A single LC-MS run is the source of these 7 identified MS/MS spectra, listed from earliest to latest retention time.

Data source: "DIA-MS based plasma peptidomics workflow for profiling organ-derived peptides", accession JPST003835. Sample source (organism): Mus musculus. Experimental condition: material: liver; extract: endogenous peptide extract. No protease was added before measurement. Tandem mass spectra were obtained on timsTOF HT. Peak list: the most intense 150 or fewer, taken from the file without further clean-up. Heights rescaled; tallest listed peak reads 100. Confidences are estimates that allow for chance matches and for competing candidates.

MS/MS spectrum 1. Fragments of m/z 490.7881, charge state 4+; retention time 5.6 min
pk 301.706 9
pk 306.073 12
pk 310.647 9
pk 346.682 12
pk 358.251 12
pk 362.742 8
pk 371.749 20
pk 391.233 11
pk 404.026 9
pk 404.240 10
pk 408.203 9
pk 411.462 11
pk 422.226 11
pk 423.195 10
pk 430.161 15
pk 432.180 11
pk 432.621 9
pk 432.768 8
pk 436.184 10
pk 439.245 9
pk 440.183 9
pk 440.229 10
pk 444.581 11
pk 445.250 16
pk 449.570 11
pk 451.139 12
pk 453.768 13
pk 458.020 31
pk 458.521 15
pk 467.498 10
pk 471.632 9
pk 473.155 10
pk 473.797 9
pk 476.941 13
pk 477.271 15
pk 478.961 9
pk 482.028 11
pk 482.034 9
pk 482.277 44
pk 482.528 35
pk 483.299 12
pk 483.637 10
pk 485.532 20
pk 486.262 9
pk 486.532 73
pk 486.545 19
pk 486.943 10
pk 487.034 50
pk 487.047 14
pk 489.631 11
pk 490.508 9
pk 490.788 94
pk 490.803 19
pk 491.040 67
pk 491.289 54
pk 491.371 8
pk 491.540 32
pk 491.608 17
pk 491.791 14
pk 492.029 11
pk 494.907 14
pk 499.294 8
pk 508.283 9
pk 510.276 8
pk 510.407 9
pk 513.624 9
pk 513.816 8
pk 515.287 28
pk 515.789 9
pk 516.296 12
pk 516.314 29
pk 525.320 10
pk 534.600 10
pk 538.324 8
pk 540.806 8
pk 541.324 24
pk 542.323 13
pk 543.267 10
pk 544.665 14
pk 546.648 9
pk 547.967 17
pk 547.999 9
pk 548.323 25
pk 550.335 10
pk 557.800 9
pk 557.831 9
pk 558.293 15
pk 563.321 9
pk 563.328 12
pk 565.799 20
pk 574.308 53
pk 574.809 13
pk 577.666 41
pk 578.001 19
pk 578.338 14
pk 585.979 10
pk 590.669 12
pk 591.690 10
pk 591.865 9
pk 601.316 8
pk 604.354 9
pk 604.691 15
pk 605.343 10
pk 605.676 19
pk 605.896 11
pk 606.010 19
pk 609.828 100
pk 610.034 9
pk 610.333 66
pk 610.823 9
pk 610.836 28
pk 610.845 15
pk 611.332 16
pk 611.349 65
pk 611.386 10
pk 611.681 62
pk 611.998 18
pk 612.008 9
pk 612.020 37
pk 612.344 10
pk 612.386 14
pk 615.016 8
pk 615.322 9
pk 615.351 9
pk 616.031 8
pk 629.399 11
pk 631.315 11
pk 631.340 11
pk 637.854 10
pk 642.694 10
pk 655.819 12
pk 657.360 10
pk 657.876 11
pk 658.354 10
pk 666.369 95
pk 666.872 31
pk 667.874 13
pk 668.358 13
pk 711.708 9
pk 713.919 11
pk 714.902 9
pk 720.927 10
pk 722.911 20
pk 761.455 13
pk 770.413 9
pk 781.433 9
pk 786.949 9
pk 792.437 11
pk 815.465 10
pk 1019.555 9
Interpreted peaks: 609.828 = y11^2 | 666.369 = y12^2 | 490.788 = p^4 | 486.532 = p-NH3^4 | 491.040 = p^4 13C | 610.333 = y11^2 13C | 611.349 = y17^3 | 611.681 = y17^3 13C | 491.289 = p^4 13C2 | 574.308 = y10^2 | 482.277 = y13^3 | 577.666 = y16^3 | 612.020 = y17^3 13C2 | 491.540 = p^4 13C3 | 666.872 = y12^2 13C | 516.314 = b5 | 610.836 = y11^2 13C2 | 565.799 = y10-NH3^2 | 722.911 = y13^2 | 371.749 = b7^2 | 578.001 = y16^3 13C | 611.332 = y11^2 13C3 | 578.338 = y16^3 13C2 | 574.809 = y10^2 13C | 629.399 = b6 | 444.581 = y12^3 | 611.386 = b6-H2O | 657.360 = y12-H2O^2 | 440.229 = y4 | 423.195 = y4-NH3 | 815.465 = y15^2 | 610.034 = b17^3 | 1019.555 = y9 | 362.742 = b7-H2O^2 | 499.294 = b5-NH3 | 601.316 = y11-NH3^2 | 510.276 = y9^2
Proposed sequence: KTTGKLIAQGRHTKHLGN
Reliability: 0.90
Modifications: none | Error: +5.4 ppm | Protein match: Acyl-coenzyme A thioesterase 13 (Acot13, Q9CQR4) | Location: 123-140

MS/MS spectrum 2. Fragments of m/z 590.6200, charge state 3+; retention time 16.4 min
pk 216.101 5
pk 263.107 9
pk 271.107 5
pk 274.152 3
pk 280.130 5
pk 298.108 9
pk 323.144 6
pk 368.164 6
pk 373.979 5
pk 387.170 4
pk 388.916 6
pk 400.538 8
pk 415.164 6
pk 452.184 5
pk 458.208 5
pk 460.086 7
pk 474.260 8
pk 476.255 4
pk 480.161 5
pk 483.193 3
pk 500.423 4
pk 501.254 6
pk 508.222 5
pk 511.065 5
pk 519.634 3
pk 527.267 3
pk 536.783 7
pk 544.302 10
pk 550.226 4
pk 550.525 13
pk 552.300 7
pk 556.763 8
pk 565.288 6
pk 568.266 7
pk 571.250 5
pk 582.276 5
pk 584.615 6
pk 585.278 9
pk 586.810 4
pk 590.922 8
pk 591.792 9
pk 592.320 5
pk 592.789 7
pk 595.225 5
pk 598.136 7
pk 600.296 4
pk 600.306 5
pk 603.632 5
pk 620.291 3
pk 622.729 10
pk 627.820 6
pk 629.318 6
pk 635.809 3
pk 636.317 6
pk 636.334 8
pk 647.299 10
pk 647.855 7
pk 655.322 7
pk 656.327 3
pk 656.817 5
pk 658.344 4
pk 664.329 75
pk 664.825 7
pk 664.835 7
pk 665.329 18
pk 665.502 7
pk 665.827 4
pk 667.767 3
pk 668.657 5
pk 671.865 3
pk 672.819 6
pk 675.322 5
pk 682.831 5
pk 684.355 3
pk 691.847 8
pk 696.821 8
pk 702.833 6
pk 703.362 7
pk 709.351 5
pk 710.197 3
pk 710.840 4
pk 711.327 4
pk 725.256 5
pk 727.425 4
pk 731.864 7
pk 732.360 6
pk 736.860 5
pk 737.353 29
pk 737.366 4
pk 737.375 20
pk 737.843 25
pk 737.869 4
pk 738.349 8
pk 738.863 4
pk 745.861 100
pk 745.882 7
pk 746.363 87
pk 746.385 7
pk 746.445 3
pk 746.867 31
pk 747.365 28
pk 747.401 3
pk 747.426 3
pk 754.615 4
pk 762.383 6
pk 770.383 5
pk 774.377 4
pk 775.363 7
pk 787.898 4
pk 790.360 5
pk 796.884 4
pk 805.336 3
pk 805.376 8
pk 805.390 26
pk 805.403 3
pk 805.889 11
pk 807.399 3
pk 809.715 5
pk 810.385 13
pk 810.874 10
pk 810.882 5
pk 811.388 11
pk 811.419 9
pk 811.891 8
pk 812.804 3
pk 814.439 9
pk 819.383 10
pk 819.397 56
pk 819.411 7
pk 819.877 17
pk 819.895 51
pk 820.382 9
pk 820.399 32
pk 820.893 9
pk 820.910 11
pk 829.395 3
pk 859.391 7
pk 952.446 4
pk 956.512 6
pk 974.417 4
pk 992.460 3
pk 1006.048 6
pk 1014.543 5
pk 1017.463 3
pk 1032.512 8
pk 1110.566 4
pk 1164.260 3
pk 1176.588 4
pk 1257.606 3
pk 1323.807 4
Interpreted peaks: 745.861 = b13^2 | 746.363 = b13^2 13C | 664.329 = b12^2 | 819.397 = b14^2 | 819.895 = b14^2 13C | 820.399 = b14^2 13C2 | 746.867 = b13^2 13C2 | 737.353 = b13-NH3^2 | 747.365 = b13^2 13C3 | 810.385 = b14-H2O^2 | 810.874 = b14-NH3^2 | 263.107 = y2-NH3 | 814.439 = b6 | 820.893 = b14^2 13C3 | 655.322 = b12-H2O^2 | 664.825 = b12^2 13C | 664.835 = b12^2 13C | 368.164 = int GYF | 584.615 = p-H2O^3 | 956.512 = b8 | 571.250 = y5 | 216.101 = b2 | 280.130 = y2 | 736.860 = b13-H2O^2 | 810.882 = b14-H2O^2 13C | 600.296 = b10^2 | 737.366 = b13-H2O^2 13C | 737.869 = b13-H2O^2 13C2 | 527.267 = b9-NH3^2 | 483.193 = y4-NH3 | 635.809 = b11^2
Proposed sequence: SQQRWKAANEAGYFN
Reliability: 0.99
Modifications: none | Error: +5.7 ppm | Protein match: 3-ketoacyl-CoA thiolase, mitochondrial (Acaa2, Q8BWT1) | Location: 186-200

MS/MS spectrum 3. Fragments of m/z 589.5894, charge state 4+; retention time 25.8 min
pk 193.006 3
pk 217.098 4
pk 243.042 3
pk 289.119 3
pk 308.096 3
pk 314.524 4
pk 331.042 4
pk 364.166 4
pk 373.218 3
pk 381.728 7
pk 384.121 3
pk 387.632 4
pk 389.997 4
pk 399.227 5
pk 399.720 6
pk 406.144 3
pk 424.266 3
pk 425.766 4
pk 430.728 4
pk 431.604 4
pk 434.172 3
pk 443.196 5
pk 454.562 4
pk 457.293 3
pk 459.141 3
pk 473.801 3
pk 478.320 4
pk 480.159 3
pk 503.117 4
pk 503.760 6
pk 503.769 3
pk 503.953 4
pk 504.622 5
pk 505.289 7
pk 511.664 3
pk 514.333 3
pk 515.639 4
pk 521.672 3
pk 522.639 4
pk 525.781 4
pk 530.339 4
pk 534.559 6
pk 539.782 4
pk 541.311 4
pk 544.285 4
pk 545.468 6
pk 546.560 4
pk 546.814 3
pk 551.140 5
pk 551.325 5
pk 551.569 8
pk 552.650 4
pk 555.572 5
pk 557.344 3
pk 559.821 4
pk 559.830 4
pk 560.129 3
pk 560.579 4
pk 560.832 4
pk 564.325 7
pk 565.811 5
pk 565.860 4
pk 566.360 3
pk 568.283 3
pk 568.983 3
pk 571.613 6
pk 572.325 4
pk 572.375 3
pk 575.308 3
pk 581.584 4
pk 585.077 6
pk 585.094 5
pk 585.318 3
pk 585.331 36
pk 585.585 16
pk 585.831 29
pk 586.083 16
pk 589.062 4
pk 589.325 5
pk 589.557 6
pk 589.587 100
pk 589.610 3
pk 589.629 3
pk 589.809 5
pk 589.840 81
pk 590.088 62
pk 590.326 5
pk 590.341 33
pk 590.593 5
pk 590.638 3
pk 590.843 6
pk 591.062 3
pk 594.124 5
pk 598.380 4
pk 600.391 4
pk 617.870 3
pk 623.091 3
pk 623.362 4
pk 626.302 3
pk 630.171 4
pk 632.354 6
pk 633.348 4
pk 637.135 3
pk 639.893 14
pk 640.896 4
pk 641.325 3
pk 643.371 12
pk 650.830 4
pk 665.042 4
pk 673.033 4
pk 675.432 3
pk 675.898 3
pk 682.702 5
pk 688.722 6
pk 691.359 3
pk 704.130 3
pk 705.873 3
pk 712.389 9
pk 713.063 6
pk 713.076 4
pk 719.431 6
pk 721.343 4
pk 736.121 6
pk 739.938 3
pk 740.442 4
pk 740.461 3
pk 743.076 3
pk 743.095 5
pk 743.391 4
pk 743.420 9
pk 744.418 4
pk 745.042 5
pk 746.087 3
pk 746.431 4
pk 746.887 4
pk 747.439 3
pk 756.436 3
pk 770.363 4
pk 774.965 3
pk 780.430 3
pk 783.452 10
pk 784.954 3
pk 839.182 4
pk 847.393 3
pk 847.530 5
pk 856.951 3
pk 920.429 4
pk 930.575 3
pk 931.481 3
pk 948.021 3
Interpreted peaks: 589.587 = p^4 | 585.331 = p-NH3^4 | 585.831 = p-NH3^4 13C2 | 586.083 = p-NH3^4 13C3 | 585.585 = p-NH3^4 13C | 639.893 = y11^2 | 643.371 = b5 | 783.452 = y14^2 | 719.431 = y6 | 585.077 = p-H2O^4 | 503.760 = b8^2 | 847.530 = y7 | 740.442 = y13^2 13C | 430.728 = b7-NH3^2 | 522.639 = y14^3 | 743.076 = y19^3 | 739.938 = y13^2 | 572.375 = y5-H2O | 746.087 = b19^3 | 473.801 = y8^2 | 641.325 = b11^2 | 424.266 = y7^2 | 457.293 = b4
Proposed sequence: KTRAWFSEAFGKVKEKLKTT
Reliability: 0.90
Modifications: none | Error: +7.4 ppm | Protein match: Apolipoprotein C-I (Apoc1, P34928) | Location: 67-86

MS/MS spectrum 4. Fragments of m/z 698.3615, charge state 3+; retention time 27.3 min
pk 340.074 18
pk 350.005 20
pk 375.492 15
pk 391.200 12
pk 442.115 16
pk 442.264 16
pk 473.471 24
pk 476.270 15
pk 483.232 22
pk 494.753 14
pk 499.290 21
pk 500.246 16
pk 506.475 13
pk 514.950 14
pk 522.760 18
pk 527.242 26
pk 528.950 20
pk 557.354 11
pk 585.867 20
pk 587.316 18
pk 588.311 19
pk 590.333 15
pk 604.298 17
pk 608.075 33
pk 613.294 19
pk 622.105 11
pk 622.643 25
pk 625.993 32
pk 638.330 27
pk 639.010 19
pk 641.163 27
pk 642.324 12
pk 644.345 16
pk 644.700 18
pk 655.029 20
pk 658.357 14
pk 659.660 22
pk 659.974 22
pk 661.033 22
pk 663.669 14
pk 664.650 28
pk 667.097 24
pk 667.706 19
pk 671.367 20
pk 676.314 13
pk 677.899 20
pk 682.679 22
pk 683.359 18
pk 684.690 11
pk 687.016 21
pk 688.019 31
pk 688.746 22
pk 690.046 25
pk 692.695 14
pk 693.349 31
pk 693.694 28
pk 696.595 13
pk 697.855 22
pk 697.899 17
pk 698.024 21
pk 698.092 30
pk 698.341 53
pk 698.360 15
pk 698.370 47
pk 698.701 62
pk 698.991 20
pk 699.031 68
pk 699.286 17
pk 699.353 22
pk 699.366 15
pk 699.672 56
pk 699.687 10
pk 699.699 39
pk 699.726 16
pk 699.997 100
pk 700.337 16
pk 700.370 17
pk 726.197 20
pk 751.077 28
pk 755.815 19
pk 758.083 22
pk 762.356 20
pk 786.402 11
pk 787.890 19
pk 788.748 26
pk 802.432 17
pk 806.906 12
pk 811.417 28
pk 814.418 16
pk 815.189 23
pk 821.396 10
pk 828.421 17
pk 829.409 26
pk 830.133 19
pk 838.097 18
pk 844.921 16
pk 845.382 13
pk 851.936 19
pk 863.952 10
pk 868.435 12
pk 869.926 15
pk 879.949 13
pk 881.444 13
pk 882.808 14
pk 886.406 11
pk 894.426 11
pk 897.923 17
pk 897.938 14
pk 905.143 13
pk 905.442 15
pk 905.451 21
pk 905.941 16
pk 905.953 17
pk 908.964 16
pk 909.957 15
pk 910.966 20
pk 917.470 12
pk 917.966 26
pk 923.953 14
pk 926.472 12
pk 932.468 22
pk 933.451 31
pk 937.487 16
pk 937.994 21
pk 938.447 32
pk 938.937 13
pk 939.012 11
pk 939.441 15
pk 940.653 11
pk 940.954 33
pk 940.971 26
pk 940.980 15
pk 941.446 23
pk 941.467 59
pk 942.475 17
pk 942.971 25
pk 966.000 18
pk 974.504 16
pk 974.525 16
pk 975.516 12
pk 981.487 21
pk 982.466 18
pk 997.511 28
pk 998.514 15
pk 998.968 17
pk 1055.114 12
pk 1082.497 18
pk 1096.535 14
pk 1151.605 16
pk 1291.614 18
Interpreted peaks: 699.031 = p^3 13C2 | 698.701 = p^3 13C | 698.370 = p^3 | 997.511 = y17^2 | 811.417 = y6 | 917.966 = b16^2 13C | 940.971 = y16^2 | 483.232 = y8-NH3^2 | 932.468 = y16-NH3^2 | 499.290 = b9^2 | 851.936 = b15^2 | 982.466 = y8 | 905.941 = y15^2 13C | 1151.605 = b11-NH3 | 908.964 = b16-NH3^2 | 699.366 = p^3 13C3 | 905.442 = y15^2 | 692.695 = p-NH3^3 | 1096.535 = y9 | 391.200 = y3 | 917.470 = b16^2
Proposed sequence: VLAPRFQGQNGNYTRMLQ
Reliability: 0.90
Modifications: none | Error: -0.5 ppm | Protein match: Large ribosomal subunit protein bL17m (Mrpl17, Q9D8P4) | Location: 92-109

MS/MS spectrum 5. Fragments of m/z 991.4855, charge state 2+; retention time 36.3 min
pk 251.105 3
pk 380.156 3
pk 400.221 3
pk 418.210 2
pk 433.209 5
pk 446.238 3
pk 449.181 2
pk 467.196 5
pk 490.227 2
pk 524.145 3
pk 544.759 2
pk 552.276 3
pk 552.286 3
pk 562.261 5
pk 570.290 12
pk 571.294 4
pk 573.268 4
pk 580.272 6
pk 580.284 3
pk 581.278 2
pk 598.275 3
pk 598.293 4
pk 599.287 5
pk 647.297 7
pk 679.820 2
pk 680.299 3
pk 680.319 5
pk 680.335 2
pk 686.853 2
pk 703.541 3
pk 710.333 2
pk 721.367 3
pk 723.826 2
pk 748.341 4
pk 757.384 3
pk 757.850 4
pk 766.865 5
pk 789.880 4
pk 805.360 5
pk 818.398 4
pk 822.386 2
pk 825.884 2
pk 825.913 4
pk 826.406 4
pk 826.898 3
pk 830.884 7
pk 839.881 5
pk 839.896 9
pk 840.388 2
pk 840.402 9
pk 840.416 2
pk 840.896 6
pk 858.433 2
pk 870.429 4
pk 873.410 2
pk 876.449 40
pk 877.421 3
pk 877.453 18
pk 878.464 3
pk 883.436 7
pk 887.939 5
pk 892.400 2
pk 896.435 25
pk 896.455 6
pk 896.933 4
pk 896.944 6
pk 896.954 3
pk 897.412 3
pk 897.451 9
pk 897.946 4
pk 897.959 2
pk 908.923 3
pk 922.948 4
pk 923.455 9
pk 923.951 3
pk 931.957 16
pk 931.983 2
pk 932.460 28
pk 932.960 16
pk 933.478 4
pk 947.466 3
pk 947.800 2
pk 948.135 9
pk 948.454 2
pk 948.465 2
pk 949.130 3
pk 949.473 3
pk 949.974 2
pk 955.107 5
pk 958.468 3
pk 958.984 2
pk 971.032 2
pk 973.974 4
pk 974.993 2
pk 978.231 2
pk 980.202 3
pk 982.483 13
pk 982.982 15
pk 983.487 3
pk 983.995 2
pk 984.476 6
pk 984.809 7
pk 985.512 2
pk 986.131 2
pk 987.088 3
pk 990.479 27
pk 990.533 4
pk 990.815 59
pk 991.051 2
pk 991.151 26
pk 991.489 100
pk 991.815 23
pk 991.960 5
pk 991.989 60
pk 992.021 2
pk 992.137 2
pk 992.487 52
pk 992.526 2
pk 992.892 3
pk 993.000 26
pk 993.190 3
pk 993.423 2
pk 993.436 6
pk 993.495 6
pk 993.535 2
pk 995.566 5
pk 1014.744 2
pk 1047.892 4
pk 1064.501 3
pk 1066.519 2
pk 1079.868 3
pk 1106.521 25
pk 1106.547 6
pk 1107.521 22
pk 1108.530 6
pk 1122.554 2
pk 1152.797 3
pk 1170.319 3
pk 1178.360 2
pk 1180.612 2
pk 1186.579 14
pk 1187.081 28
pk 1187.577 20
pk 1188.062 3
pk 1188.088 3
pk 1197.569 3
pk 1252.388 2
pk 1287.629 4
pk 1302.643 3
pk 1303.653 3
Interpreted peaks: 991.489 = p^2 | 991.989 = p^2 13C | 992.487 = p^2 13C2 | 876.449 = y9 | 932.460 = b19^2 13C | 896.435 = b18^2 | 1106.521 = b11 | 1107.521 = b11 13C | 877.453 = y9 13C | 931.957 = b19^2 | 932.960 = b19^2 13C2 | 982.982 = p-H2O^2 13C | 982.483 = p-H2O^2 | 839.896 = b17^2 | 923.455 = b19-NH3^2 | 840.402 = b17^2 13C | 897.451 = b18^2 13C2 | 647.297 = b6 | 830.884 = b17-H2O^2 | 896.944 = b18^2 13C | 1108.530 = b11 13C2 | 993.436 = b10 | 805.360 = b8 | 680.319 = y7 | 887.939 = b18-NH3^2 | 897.946 = b18^2 13C3 | 896.933 = b18^2 13C | 748.341 = b7 | 573.268 = int PVDGGF | 757.850 = b16-NH3^2 | 922.948 = b19-H2O^2 | 983.487 = p-H2O^2 13C2 | 923.951 = b19-NH3^2 13C | 1303.653 = b13 13C | 1302.643 = b13 | 878.464 = y9 13C2 | 892.400 = b9 | 897.959 = b18^2 13C3 | 544.759 = b11-H2O^2 | 983.995 = p-H2O^2 13C3 | 858.433 = y9-H2O
Proposed sequence: NRSGMTTGSTLPVDGGFLAT
Reliability: 0.99
Modifications: none | Error: -0.5 ppm | Protein match: L-xylulose reductase (Dcxr, Q91X52) | Location: 225-244

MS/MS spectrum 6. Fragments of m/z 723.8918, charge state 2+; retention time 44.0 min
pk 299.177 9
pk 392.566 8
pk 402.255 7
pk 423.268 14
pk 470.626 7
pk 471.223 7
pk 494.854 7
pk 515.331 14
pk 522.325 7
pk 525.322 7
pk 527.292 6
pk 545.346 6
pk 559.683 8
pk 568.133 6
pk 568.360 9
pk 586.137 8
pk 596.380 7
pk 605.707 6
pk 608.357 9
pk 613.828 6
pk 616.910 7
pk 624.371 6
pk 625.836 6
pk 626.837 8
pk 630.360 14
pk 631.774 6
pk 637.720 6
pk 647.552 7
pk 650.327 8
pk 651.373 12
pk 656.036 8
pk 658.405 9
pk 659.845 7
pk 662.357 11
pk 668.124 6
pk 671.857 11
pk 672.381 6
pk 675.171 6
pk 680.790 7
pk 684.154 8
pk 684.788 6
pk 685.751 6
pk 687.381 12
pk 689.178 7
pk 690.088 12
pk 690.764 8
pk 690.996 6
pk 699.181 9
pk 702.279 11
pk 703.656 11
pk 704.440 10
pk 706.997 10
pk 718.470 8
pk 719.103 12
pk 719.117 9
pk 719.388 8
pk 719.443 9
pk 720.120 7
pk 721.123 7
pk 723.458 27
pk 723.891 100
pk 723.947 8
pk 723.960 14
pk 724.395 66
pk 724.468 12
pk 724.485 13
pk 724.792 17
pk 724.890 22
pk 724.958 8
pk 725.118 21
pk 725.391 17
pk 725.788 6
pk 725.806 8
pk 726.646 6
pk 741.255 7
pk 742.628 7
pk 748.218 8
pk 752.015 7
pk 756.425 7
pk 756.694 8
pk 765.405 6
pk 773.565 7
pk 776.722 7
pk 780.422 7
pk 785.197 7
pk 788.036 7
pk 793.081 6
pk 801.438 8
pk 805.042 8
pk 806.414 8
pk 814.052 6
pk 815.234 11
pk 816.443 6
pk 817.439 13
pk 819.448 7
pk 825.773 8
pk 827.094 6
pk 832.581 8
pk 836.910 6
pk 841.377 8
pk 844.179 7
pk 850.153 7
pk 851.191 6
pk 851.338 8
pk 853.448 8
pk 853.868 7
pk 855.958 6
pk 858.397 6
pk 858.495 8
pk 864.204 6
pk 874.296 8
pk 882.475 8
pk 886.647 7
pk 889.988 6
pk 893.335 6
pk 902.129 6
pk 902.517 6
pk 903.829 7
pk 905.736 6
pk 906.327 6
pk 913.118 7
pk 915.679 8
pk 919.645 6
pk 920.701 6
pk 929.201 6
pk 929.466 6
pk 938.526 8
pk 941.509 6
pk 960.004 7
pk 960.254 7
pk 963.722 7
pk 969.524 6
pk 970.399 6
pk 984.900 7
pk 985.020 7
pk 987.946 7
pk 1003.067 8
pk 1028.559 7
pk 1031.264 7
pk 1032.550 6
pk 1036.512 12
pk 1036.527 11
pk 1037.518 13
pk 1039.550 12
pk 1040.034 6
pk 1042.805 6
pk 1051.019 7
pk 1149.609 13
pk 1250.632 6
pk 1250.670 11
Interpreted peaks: 723.891 = p^2 | 724.395 = p^2 13C | 515.331 = y5 | 630.360 = y6 | 817.439 = b7 | 1149.609 = y10 | 1250.670 = y11 | 1036.527 = y9 | 402.255 = y4 | 625.836 = y11^2 | 816.443 = y7
Proposed sequence: PVTLGYWDIRGLG
Reliability: 0.90
Modifications: none | Error: +1.6 ppm | Protein match: Glutathione S-transferase Mu 6 (Gstm6, O35660) | Location: 2-14

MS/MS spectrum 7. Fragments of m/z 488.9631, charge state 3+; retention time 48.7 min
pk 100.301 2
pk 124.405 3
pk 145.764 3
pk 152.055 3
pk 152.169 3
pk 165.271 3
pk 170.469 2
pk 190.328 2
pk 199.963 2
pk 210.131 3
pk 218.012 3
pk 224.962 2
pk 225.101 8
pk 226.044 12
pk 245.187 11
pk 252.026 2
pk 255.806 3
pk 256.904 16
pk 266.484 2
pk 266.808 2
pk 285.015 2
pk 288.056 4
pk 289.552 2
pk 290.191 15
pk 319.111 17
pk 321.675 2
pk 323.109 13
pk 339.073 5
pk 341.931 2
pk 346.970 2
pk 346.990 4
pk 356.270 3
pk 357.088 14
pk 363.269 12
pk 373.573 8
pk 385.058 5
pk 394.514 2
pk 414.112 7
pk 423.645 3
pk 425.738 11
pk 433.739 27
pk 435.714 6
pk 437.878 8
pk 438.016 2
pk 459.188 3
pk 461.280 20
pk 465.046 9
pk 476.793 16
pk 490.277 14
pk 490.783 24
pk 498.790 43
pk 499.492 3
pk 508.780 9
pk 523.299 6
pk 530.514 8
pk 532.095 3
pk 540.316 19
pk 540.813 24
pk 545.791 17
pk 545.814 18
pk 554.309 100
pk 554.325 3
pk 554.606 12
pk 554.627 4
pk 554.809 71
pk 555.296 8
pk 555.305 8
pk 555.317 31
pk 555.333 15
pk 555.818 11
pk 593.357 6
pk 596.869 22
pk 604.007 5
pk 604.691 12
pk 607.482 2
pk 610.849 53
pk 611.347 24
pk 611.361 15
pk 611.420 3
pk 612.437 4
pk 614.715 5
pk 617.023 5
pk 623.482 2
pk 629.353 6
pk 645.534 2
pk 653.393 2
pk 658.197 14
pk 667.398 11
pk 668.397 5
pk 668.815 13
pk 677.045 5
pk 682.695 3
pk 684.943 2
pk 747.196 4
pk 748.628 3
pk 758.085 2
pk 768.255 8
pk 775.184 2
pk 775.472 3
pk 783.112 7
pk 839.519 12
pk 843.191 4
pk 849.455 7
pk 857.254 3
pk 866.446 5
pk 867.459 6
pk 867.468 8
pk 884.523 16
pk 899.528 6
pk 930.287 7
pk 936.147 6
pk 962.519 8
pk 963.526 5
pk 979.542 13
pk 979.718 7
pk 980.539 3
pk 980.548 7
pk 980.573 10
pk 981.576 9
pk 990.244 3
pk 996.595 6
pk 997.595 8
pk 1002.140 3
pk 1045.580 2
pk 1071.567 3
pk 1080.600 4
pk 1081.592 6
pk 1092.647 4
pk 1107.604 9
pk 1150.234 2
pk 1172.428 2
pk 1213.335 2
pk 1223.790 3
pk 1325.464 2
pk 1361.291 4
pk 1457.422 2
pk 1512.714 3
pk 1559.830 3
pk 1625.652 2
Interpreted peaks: 554.309 = b9^2 | 610.849 = b10^2 | 433.739 = b7^2 | 611.347 = b10^2 13C | 545.791 = b9-NH3^2 | 979.542 = b8 | 667.398 = b11^2 | 245.187 = y2 | 1107.604 = b9 | 962.519 = b8-NH3 | 225.101 = b2 | 849.455 = b7-NH3 | 980.548 = b8 13C | 593.357 = b5 | 866.446 = b7 | 963.526 = b8-NH3 13C | 980.539 = b8 13C
Proposed sequence: SHVRLWSLQLIL
Reliability: 0.99
Modifications: none | Error: +4.2 ppm | Protein match: Gap junction beta-1 protein (Gjb1, P28230) | Location: 72-83